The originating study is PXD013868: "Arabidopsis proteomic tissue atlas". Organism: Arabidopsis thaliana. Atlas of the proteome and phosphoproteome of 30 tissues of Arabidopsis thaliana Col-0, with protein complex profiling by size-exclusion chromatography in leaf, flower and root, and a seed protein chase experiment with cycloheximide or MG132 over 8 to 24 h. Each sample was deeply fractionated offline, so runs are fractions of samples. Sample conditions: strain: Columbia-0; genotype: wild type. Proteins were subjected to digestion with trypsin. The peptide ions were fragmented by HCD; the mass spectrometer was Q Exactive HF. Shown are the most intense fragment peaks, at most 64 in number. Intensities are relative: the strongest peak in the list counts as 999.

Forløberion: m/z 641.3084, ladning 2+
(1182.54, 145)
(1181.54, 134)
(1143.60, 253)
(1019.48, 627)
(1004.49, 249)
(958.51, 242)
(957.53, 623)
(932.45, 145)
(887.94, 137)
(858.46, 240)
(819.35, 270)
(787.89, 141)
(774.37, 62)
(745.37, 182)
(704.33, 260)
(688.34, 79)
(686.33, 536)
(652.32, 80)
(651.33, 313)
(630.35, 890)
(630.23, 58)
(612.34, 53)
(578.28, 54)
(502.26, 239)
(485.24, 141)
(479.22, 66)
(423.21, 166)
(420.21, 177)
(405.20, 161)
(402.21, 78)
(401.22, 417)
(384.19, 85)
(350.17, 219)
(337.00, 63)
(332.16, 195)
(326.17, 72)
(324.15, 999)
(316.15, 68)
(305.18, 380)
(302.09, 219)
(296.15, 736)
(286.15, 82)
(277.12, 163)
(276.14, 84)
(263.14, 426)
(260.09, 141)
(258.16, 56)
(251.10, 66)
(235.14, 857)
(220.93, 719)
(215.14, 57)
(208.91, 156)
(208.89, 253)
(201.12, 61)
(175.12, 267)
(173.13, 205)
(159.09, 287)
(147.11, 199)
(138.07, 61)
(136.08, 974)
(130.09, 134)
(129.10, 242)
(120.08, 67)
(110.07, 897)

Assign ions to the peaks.
imm(Y): 136.08
imm(W): 159.09
y1+: 175.12
a2+: 235.14
b2+: 263.14
y2-H2O+: 286.15
internal SLD: 316.15
b3-H2O+: 332.16
b3+: 350.17
y3-NH3+: 384.19
y3+: 401.22
internal YSLD: 479.22
y4-NH3+: 485.24
y4+: 502.26
b5+: 578.28
y5-H2O+: 686.33
y5+: 704.33
y6+: 819.35
y7+: 932.45
y8+: 1019.48
y9+: 1182.54

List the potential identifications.
1) VYSLDW(ox)TPER (90%)

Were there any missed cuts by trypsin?
No missed cleavages.

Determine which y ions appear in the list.
y1, y3, y4, y5, y6, y7, y8 and y9.

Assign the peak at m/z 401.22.
m/z 401.22 is assigned as y3+, that is, the last 3 residues (PER), charge 1+.

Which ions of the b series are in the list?
b2, b3 and b5.